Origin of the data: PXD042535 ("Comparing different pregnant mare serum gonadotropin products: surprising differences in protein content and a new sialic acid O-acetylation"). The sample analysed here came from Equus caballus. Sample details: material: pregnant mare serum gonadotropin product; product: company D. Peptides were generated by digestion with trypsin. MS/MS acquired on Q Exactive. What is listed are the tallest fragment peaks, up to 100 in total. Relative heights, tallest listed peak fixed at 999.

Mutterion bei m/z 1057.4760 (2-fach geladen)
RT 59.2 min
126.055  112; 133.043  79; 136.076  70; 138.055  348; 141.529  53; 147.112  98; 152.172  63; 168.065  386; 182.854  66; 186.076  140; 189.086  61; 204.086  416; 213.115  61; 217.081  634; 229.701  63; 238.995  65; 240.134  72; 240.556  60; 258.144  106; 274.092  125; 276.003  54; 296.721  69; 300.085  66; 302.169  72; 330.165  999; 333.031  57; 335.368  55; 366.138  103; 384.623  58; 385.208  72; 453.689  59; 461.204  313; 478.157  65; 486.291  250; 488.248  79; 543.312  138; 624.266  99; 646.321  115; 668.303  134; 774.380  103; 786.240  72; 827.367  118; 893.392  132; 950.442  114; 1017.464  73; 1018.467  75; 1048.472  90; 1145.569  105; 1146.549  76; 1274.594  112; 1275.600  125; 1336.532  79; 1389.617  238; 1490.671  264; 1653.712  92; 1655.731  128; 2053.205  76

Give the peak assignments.
imm. Y 136.076; y(1) 147.112; a(2) 189.086; b(2) 217.081; y(2)-H2O 258.144; a(3) 302.169; b(3) 330.165; b(4) 461.204; y(4) 486.291; y(5) 543.312; b(5) 624.266; y(6) 646.321; y(7) 774.380; y(14)^2 827.367; y(9) 1017.464; y(9) M+1 1018.467; prec-H2O^2 1048.472; y(11) 1274.594; y(11) M+1 1275.600; y(12) 1389.617; y(13) 1490.671

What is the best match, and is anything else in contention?
- SEIMYTDEKQDQCGPLEK, probability 0.99

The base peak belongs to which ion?
The peak at m/z 330.165 is assigned to b(3), which represents the first 3 residues (SEI), charge 1+.

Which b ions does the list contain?
b2, b3, b4 and b5.

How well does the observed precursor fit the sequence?
m/z (calc) = 1057.4745; error = +1.5 ppm.

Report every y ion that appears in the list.
y1, y4, y5, y6, y7, y9, y11, y12, y13 and y14.